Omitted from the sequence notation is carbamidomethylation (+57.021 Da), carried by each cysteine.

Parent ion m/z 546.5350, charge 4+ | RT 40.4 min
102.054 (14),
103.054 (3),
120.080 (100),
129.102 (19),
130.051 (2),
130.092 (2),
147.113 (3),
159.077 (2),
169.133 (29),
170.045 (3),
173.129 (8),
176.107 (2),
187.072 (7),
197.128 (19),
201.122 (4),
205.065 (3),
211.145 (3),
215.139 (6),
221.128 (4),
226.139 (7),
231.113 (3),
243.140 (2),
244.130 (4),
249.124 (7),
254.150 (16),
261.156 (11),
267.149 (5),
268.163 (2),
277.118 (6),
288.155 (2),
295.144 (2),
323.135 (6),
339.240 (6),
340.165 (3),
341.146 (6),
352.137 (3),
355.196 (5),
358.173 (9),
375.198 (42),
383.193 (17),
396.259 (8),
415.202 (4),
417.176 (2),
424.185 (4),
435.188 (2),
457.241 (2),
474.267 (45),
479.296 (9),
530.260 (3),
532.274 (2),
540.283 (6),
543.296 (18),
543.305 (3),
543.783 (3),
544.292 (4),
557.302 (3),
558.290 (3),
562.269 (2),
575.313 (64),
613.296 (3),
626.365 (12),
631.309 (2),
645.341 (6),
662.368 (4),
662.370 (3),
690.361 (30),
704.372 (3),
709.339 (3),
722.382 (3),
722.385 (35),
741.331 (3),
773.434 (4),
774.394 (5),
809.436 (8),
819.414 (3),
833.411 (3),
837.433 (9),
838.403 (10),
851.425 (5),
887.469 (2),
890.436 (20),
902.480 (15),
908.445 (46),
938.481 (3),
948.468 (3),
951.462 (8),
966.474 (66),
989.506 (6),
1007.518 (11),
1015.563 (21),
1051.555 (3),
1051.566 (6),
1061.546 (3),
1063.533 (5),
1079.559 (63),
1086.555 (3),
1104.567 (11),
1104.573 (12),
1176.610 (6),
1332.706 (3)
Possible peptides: {"KPIGM[+15.9949]FFELPVGEFTVNNK": "99%"}
Modifications: oxidation on M5; Calculated mass: 2182.1133 Da; Bonds covered: 16 of 18; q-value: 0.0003; Precursor neutral mass: 2182.111 Da; Residues whose order the peaks leave open: K1-I3
Peak annotations:
120.080: Imm-F
966.474: b8
575.313: y5
1079.559: b9
908.445: y8
474.267: y4
375.198: y3
690.361: b6
169.133: internal PV-CO
1015.563: b9-CH4SO
890.436: y8-H2O
197.128: internal PV
129.102: y1-H2O
543.296: b5
383.193: internal PVGE
254.150: internal PVG
902.480: b8-CH4SO
102.054: Imm-E
626.365: b6-CH4SO
261.156: y2
1007.518: y9
1104.567: y10
837.433: b7
358.173: y3-NH3
479.296: b5-CH4SO
809.436: a7
173.129: internal TV-CO
396.259: b4
249.124: internal FT
187.072: internal GE
277.118: internal FE
1176.610: b10
339.240: b3
989.506: y9-H2O
540.283: b9 2+
1051.566: a9
851.425: y7
267.149: internal FF-CO
244.130: y2-NH3
221.128: internal FT-CO
662.368: a6
773.434: b7-CH4SO
415.202: internal PIGM[+15.9949]
201.122: internal TV
424.185: internal FFE
530.260: internal PVGEF
722.382: y6
938.481: a8
543.783: y10-H2O 2+
948.468: b8-H2O
704.372: y6-H2O
833.411: y7-H2O
1086.555: y10-H2O
709.339: internal PIGM[+15.9949]FF
147.113: y1
211.145: internal PI
231.113: internal FT-H2O
558.290: y5-NH3
1332.706: b12
557.302: y5-H2O
1061.546: b9-H2O
819.414: b7-H2O
205.065: internal GM[+15.9949]
562.269: internal PIGM[+15.9949]F
457.241: y4-NH3
631.309: internal PVGEFT
295.144: internal FF
435.188: internal GEFT
159.077: internal GE-CO

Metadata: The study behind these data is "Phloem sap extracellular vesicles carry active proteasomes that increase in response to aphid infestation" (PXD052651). The sample is from Cucumis melo var. momordica. Sample details: material: phloem sap extracellular vesicles. Proteins were digested with trypsin. MS instrument: TripleTOF 5600.